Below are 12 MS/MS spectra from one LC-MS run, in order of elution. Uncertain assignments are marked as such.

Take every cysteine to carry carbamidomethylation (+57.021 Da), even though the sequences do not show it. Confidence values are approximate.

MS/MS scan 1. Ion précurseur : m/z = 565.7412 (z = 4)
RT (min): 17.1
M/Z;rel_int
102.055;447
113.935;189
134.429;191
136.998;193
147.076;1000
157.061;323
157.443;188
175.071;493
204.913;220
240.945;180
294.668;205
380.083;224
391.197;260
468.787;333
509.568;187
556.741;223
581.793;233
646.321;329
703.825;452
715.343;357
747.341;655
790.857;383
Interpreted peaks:
ion	m/z
immonium E	102.055
a2	147.076
b2-H2O	157.061
b2	175.071
y3	391.197
y9++	581.793
y11++	703.825
y12-CH4SO++	715.343
y12++	747.341
y13++	790.857
Potential peptides:
- SSSSEDSSSDEEEEQKKPM[+15.9949]K [90%]
PTMs: oxidation on M19; Formula: C87H142N24O44S; Monoisotopic mass: 2258.9332 Da; Matched intensity: 63%; Measured neutral mass: 2258.936 Da

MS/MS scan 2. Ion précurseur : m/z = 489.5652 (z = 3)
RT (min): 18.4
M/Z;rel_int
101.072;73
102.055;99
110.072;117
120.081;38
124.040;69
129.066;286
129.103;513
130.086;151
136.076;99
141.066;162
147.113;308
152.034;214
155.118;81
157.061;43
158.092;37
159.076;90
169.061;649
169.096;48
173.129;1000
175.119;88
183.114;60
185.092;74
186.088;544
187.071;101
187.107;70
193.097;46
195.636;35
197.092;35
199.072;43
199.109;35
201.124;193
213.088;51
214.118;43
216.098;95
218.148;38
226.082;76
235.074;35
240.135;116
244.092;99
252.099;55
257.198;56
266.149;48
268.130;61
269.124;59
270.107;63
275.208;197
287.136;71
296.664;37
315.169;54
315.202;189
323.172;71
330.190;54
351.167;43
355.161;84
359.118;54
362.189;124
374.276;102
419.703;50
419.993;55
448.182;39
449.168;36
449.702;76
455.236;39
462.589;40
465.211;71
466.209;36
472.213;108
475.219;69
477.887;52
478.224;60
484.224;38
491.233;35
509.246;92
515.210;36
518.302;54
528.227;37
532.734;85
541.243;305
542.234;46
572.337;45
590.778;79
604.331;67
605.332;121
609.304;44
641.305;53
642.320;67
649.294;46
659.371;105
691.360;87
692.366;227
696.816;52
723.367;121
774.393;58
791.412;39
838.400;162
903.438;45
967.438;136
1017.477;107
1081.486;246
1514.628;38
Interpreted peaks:
ion	m/z
immonium Q	101.072
immonium E	102.055
y1-H2O	129.103
y1-NH3	130.086
y1	147.113
a2	158.092
b2-NH3	169.061
b2	186.088
y2-H2O	257.198
b3-H2O	269.124
b3-NH3	270.107
y2	275.208
b3	287.136
y6-CH4SO++	330.190
int NED	359.118
y6++	362.189
y3	374.276
y7++	419.703
int SM[+15.9949]DV	449.168
y8-H2O++	475.219
y8++	484.224
y9-CH4SO++	509.246
y9-NH3++	532.734
y9++	541.243
y5-CH4SO	572.337
y10++	590.778
y11-CH4SO++	609.304
y11++	641.305
y6-CH4SO	659.371
y12-NH3++	696.816
y6	723.367
y7	838.400
y8-CH4SO	903.438
y8	967.438
y9	1081.486
Potential peptides:
- GQTVNEDSM[+15.9949]DVKK [99%]
PTMs: oxidation on M9; Formula: C58H99N17O25S; Monoisotopic mass: 1465.6719 Da; Matched intensity: 46%; Measured neutral mass: 1465.674 Da

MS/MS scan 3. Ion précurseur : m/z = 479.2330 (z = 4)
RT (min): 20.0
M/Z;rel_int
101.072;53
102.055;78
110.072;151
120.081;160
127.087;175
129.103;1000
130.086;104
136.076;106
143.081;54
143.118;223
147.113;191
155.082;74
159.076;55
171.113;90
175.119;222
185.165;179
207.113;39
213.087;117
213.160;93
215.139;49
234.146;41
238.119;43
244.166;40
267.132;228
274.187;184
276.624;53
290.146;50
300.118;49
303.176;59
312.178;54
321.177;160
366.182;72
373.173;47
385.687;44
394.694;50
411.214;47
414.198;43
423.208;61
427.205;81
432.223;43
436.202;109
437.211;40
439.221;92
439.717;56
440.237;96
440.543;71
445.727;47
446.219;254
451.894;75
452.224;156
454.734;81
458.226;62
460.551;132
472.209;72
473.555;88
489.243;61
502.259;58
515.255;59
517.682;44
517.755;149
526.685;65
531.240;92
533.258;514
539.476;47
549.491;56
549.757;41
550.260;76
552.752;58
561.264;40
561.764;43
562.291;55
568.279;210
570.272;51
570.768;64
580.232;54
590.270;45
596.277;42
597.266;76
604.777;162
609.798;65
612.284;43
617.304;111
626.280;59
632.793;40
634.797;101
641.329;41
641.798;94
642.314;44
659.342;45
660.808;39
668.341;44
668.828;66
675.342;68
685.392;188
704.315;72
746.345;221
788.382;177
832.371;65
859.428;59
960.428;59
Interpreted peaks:
ion	m/z
immonium E	102.055
immonium H	110.072
y1-H2O	129.103
y1-NH3	130.086
y1	147.113
y2	234.146
y5++	267.132
int PDS	300.118
y3	321.177
b3	373.173
y4	436.202
b8-NH3++	439.717
y5-H2O	515.255
y5	533.258
b10-H2O++	561.264
b10-NH3++	561.764
b10++	570.272
b5-NH3	580.232
b5	597.266
b11-NH3++	626.280
b11++	634.797
y12++	659.342
b14-H2O++	788.382
b15-NH3++	832.371
Potential peptides:
- KEDSHIGKDEEIPDSSK [99%]
PTMs: none; Formula: C79H128N22O33; Monoisotopic mass: 1912.9014 Da; Matched intensity: 35%; Measured neutral mass: 1912.903 Da

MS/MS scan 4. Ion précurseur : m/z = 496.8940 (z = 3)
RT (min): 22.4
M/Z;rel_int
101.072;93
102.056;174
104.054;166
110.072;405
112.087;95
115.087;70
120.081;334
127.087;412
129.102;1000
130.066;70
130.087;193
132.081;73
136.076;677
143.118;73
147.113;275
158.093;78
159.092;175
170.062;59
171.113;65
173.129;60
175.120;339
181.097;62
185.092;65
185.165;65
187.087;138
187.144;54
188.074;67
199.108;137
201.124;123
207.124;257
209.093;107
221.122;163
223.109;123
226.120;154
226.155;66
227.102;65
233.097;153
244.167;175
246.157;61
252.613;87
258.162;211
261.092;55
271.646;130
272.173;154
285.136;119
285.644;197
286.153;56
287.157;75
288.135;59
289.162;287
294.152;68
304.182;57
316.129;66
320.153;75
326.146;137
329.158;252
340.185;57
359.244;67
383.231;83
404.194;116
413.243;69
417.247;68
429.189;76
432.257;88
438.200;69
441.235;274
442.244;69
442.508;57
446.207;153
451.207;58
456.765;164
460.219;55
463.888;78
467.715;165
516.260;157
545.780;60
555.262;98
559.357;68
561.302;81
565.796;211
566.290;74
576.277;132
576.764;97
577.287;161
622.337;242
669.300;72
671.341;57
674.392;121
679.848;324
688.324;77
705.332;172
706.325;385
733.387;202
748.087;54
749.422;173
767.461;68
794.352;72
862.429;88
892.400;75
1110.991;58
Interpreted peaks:
ion	m/z
immonium E	102.056
immonium M	104.054
immonium H	110.072
immonium R-NH3	112.087
immonium F	120.081
y1-H2O	129.102
y1-NH3	130.087
immonium Y	136.076
y1	147.113
b3++	221.122
b4++	285.644
y2	294.152
b2	304.182
b5-H2O++	320.153
b5++	329.158
a3	413.243
b3	441.235
b7++	467.715
y4	555.262
y5	669.300
Potential peptides:
- RFHESYNFNM[+15.9949]K [99%]
PTMs: oxidation on M10; Formula: C66H93N19O19S; Monoisotopic mass: 1487.6616 Da; Matched intensity: 34%; Measured neutral mass: 1487.660 Da

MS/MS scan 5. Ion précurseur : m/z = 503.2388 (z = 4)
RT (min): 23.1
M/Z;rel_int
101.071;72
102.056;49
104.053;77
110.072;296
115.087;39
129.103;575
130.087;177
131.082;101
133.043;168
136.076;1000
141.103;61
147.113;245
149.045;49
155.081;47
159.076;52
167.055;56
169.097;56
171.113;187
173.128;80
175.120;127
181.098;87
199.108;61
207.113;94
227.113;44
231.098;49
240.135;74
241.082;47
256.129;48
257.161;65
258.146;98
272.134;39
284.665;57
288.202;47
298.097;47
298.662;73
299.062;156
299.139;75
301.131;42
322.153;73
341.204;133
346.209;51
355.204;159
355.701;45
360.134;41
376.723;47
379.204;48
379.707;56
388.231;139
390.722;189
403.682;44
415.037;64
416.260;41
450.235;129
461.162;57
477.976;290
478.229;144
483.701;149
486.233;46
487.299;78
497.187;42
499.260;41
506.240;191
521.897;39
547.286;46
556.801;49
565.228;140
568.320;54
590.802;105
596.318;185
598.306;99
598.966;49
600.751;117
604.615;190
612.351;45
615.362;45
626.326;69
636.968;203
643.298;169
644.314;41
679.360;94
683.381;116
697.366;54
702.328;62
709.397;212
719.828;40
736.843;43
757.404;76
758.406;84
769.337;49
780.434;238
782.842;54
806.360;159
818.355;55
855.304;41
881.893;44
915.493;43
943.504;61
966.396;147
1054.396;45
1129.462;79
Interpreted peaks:
ion	m/z
immonium Q	101.071
immonium H	110.072
y1-H2O	129.103
y1-NH3	130.087
immonium C(cam)	133.043
immonium Y	136.076
y1	147.113
a2	171.113
b2-H2O	181.098
b2	199.108
int PSA	256.129
y2-H2O	257.161
a3	258.146
y5++	322.153
y3	346.209
int CAQ	360.134
y6++	403.682
int CYH	461.162
y16++++	477.976
y16++++ isotope	478.229
y7++	483.701
y4	506.240
y8++	565.228
int PSRPSA	596.318
y9++	600.751
y15+++	604.615
b6	626.326
y16+++	636.968
y5	643.298
b7-H2O	679.360
b7	697.366
y6	806.360
y7	966.396
y8	1129.462
Potential peptides:
- TPSRPSALAYCYHCAQK [99%]
PTMs: only the fixed ones; Formula: C86H132N26O26S2; Monoisotopic mass: 2008.9248 Da; Matched intensity: 55%; Measured neutral mass: 2008.926 Da

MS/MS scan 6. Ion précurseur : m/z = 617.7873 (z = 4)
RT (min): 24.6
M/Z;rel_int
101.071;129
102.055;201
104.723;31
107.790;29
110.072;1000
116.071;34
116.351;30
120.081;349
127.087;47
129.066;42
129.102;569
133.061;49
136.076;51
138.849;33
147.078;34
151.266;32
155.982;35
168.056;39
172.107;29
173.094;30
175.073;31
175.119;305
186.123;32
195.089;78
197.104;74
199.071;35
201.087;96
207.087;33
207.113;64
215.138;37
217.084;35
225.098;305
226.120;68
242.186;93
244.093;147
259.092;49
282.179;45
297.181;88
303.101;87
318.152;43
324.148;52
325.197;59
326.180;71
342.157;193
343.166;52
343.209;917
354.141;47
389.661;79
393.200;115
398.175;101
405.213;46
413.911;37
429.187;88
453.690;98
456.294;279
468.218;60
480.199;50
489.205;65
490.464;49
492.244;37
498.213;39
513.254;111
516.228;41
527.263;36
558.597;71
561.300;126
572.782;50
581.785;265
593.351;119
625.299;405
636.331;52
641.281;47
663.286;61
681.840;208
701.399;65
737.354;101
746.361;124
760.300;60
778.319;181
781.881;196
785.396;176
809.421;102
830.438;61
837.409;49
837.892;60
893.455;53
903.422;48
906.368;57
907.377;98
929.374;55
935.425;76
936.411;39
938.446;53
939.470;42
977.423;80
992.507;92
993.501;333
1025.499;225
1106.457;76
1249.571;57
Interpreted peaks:
ion	m/z
immonium Q	101.071
immonium E	102.055
immonium H	110.072
immonium F	120.081
int SS-CO	147.078
y3++	172.107
int AE-CO	173.094
int SS	175.073
y1	175.119
int GH	195.089
int HS-CO	197.104
int SE-H2O	199.071
int AE	201.087
int HS-H2O	207.087
int SE	217.084
int HS	225.098
int DQ	244.093
int LPA	282.179
y5++	297.181
b3-H2O	324.148
y3-H2O	325.197
y3-NH3	326.180
b3	342.157
y3	343.209
int HSE	354.141
b7++	389.661
y7++	405.213
b4	429.187
b8++	453.690
y4	456.294
b9-H2O++	480.199
b9++	489.205
b5-H2O	498.213
y9++	513.254
b5	516.228
y10-H2O++	572.782
y10++	581.785
y5	593.351
y11++	625.299
b6	663.286
y12++	681.840
y13-H2O++	737.354
y13++	746.361
b7-H2O	760.300
b7	778.319
y14++	781.881
y7	809.421
y15-NH3++	837.409
y16++	903.422
b8	906.368
b17-H2O++	929.374
b9	977.423
y9	1025.499
b10	1106.457
y11	1249.571
Potential peptides:
- FGHSSFDQAEISHSESEHLPAR [99%]
PTMs: none; Formula: C106H154N32O37; Monoisotopic mass: 2467.1153 Da; Matched intensity: 69%; Measured neutral mass: 2467.120 Da

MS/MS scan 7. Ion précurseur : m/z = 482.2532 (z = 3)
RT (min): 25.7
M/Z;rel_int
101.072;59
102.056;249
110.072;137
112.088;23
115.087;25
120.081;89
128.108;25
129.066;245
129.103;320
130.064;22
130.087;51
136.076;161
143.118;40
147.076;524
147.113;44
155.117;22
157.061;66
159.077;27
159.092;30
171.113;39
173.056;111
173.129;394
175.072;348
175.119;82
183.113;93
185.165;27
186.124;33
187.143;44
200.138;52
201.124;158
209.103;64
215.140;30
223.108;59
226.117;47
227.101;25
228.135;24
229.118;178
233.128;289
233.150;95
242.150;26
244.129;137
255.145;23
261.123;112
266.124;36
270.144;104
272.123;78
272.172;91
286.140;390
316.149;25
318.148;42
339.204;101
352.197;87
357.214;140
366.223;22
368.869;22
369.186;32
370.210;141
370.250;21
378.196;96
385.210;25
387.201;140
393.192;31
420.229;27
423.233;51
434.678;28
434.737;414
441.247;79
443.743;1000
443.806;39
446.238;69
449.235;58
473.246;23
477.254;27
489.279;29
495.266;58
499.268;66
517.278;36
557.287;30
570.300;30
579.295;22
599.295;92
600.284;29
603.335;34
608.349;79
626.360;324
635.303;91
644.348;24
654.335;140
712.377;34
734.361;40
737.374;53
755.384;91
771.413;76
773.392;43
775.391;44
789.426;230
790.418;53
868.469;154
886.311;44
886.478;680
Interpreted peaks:
ion	m/z
immonium Q	101.072
immonium R-NH3	112.088
y1	175.119
a2	187.143
b2	215.140
y2-NH3	255.145
int GVD	272.123
y2	272.172
y3-H2O	369.186
y7-H2O++	385.210
y3	387.201
y8-H2O++	434.737
y8++	443.743
y9-NH3++	499.268
b7	771.413
y8-H2O	868.469
y8	886.478
Potential peptides:
- TITDQVLMGVDPR [35%]
- KDLWAPEGIGSGSK [5%]
Measured neutral mass: 1443.738 Da

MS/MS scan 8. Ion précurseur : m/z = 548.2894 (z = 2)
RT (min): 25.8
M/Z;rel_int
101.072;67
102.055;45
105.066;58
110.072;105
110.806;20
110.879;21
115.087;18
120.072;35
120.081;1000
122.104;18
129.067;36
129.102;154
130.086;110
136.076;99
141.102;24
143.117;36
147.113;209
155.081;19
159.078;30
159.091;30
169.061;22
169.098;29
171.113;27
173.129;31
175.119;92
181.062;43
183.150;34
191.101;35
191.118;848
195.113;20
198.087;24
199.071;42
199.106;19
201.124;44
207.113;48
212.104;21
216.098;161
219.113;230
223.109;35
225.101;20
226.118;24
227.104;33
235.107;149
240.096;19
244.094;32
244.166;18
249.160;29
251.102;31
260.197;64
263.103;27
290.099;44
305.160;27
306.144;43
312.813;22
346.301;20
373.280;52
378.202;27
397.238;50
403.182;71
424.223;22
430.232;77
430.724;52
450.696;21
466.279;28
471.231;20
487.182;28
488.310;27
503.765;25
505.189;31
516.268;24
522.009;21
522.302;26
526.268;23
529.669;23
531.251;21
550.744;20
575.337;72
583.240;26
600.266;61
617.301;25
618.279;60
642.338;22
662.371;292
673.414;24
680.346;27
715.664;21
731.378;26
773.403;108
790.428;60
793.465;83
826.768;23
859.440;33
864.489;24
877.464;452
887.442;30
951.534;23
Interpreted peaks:
ion	m/z
immonium Q	101.072
immonium F	120.081
y1-H2O	129.102
y1-NH3	130.086
y1	147.113
a2	191.118
int SQ-H2O	198.087
int FS-CO	207.113
int SQ	216.098
b2	219.113
int FS	235.107
y2	260.197
int SSD	290.099
b3	306.144
y3	373.280
int SSDL	403.182
y8-H2O++	430.232
y8-NH3++	430.724
y4	488.310
y9-H2O++	503.765
y5	575.337
y6	662.371
y7-NH3	773.403
y7	790.428
y8	877.464
Potential peptides:
- AFSQSSDLIK [99%]
PTMs: none; Formula: C48H78N12O17; Monoisotopic mass: 1094.5608 Da; Matched intensity: 66%; Measured neutral mass: 1094.564 Da

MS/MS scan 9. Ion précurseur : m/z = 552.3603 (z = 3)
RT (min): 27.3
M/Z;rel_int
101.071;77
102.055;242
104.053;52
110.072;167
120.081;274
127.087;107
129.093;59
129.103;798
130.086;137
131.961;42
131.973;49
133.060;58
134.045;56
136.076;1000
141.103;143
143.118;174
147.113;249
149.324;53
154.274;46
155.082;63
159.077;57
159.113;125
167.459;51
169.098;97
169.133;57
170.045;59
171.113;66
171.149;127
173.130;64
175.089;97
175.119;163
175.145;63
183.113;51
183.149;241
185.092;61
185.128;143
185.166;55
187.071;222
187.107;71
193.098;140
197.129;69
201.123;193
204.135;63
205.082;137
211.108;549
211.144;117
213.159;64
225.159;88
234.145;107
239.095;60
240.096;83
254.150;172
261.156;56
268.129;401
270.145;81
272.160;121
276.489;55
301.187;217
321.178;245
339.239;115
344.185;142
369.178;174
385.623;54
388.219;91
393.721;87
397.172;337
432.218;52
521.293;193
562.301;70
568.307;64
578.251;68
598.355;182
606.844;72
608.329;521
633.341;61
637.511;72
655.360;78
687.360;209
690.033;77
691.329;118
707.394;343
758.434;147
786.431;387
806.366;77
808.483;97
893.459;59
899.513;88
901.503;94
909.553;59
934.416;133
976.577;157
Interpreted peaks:
ion	m/z
y1-H2O	129.103
y1-NH3	130.086
y1	147.113
y2-NH3	187.107
y2	204.135
b4-NH3++	211.144
b2-NH3	225.159
y3	301.187
y4	388.219
y6	598.355
y10	976.577
Potential peptides:
- KLVPIKPAPLPLSPGK [90%]
PTMs: none; Formula: C80H139N19O18; Monoisotopic mass: 1654.0545 Da; Matched intensity: 16%; Measured neutral mass: 1654.059 Da

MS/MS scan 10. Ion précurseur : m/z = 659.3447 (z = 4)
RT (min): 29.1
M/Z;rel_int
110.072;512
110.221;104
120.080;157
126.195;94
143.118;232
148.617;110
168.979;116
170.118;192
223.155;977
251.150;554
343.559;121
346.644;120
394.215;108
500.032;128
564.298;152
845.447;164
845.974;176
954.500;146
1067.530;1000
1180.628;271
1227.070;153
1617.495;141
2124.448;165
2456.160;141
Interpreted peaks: none
Potential peptides: not identified
Measured neutral mass: 2633.350 Da

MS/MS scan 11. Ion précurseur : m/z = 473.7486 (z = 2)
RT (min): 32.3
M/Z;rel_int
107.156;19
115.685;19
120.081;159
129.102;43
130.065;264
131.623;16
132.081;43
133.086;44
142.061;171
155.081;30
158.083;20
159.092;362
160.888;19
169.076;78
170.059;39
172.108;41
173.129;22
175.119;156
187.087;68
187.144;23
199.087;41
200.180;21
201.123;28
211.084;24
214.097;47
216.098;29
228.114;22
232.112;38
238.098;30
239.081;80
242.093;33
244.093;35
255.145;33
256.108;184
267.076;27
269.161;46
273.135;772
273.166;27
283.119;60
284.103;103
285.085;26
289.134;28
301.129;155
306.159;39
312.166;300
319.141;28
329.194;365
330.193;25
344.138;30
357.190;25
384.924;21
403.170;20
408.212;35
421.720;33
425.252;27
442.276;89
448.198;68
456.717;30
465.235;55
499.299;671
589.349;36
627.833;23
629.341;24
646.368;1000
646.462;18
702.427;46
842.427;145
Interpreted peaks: none
Potential peptides: not identified
Measured neutral mass: 945.483 Da

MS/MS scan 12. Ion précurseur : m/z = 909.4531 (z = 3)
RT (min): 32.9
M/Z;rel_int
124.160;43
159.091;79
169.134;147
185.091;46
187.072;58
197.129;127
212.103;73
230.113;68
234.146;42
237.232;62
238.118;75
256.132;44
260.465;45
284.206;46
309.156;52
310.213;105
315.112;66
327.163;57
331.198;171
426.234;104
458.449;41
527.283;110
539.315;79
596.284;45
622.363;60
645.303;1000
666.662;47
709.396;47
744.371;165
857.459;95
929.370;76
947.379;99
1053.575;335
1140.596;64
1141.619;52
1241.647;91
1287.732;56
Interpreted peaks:
ion	m/z
immonium W	159.091
int PV-CO	169.134
int SP	185.091
b2	187.072
int PV	197.129
int TQ-H2O	212.103
int TQ	230.113
y2	234.146
int TPG-H2O	238.118
int TPG	256.132
int PVL	310.213
int PGC	315.112
y3	331.198
int PGTAV	426.234
y10++	527.283
int PGTAVL	539.315
y6	645.303
y7	744.371
y8	857.459
b8-H2O	929.370
b8	947.379
y10	1053.575
y11	1140.596
y12	1241.647
Potential peptides:
- ADTQDEWTPGTAVLTSPVLVPGCPSK [90%]
PTMs: only the fixed ones; Formula: C119H188N30O41S; Monoisotopic mass: 2725.3269 Da; Matched intensity: 84%; Measured neutral mass: 2725.337 Da

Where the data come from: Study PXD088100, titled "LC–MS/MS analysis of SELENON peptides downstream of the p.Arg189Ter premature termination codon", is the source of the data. Species: Homo sapiens. The study tests whether the SELENON p.Arg189Ter nonsense variant undergoes translational readthrough by looking for peptides downstream of the premature stop codon. HEK293 cells expressing wild-type or R189* SELENON, grown with sodium selenite, were analysed as whole-cell lysates and as FLAG immunoprecipitates, one run each. Sample details: strain: HEK293; material: cultured cells; genotype: expressing SELENON R189* nonsense variant (FLAG-tagged); treatment: sodium selenite; dose: 1 µM; extract: whole-cell lysate, gel-separated. The digestion used trypsin. These are HCD spectra acquired on Q Exactive.